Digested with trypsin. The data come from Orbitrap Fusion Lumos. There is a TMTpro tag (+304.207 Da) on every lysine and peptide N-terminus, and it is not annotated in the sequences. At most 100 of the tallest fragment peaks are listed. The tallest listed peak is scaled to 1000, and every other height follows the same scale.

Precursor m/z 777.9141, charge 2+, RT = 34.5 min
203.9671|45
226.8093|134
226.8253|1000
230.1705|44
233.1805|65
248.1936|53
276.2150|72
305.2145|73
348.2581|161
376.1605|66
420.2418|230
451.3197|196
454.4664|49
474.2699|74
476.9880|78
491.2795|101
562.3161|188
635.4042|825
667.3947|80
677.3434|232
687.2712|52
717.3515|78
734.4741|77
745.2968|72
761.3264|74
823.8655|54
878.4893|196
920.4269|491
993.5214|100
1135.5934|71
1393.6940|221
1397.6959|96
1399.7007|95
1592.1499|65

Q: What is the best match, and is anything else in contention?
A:
* DAAN(deam)GADPSK (99%)

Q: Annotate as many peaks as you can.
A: [(451.3197, "y1"), (635.4042, "y3"), (878.4893, "y6"), (993.5214, "y7"), (1135.5934, "y9"), (420.2418, "b1"), (491.2795, "b2"), (562.3161, "b3"), (677.3434, "b4"), (920.4269, "b7"), (305.2145, "cleaved tag")]

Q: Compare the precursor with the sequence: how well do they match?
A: Error -3.0 ppm vs. calculated m/z 777.9164.